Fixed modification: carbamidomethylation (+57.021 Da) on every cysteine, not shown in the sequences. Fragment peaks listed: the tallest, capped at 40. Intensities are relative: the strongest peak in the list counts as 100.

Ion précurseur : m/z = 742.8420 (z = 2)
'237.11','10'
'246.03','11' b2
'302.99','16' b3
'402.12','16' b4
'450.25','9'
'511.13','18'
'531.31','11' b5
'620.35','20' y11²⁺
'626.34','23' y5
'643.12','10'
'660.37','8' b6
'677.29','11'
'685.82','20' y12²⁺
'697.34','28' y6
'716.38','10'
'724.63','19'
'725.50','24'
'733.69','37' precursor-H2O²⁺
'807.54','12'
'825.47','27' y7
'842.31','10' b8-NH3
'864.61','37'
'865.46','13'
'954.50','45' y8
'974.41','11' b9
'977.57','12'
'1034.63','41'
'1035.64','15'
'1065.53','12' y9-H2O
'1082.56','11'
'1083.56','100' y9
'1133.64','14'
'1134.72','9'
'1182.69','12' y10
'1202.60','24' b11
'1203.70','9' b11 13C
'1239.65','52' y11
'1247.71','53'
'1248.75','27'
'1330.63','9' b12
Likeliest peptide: NMGVEEQADEVQK[Label:13C(6)15N(2)] (almost certain, 99%)
PTMs: a heavy SILAC label on K13
Cleavages seen: 11 of 12
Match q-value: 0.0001
Protein: Inosine-5'-monophosphate dehydrogenase (guaB, P65169)
Species: Staphylococcus aureus

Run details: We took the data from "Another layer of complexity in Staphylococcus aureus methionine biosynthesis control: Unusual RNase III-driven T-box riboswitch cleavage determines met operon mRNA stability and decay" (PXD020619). The sample originates from Staphylococcus aureus subsp. aureus str. Newman. Enzyme: trypsin. For these spectra the fragmentation method was CID. Fragments were measured at unit resolution, so match them within 0.5 m/z.